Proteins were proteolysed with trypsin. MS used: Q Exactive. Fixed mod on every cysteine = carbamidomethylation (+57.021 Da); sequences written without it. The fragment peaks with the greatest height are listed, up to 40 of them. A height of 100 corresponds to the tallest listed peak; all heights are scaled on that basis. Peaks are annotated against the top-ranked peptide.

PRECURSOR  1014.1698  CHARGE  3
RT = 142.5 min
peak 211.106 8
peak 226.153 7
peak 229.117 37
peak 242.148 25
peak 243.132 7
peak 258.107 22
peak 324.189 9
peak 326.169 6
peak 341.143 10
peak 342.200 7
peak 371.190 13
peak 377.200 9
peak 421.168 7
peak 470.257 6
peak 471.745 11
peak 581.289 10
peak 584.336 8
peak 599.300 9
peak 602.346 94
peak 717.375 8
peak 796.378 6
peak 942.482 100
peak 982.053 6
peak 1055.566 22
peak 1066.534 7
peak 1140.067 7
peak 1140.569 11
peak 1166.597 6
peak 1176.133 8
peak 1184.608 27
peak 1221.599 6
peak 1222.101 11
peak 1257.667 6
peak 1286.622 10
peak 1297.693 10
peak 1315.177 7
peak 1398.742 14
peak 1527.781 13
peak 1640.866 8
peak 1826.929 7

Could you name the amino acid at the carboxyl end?
K = lysine.

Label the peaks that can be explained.
377.200 y3; 602.346 y5; 717.375 y6; 942.482 y8; 471.745 y8++; 1055.566 y9; 1184.608 y10; 1297.693 y11; 1398.742 y12; 1527.781 y13; 1640.866 y14; 1826.929 y16; 1066.534 y19++; 1140.067 y20++; 1221.599 y21++; 229.117 b2; 342.200 b3; 470.257 b4; 599.300 b5; 584.336 y5-H2O; 1166.597 y10-H2O; 211.106 b2-H2O; 324.189 b3-H2O; 581.289 b5-H2O; 226.153 PK internal; 242.148 IQ internal; 243.132 EI internal; 258.107 QE internal; 341.143 PQD internal; 371.190 IQE internal; 421.168 QEY internal; 1140.569 y20++ isotope; 1222.101 y21++ isotope

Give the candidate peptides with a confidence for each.
EVIQEYFGTFGEIETIELPQDPKTEK (99%)

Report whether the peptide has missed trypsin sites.
Missed after K23; count 1.

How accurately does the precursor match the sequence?
We calculate m/z 1014.1728, so the error is -2.9 ppm.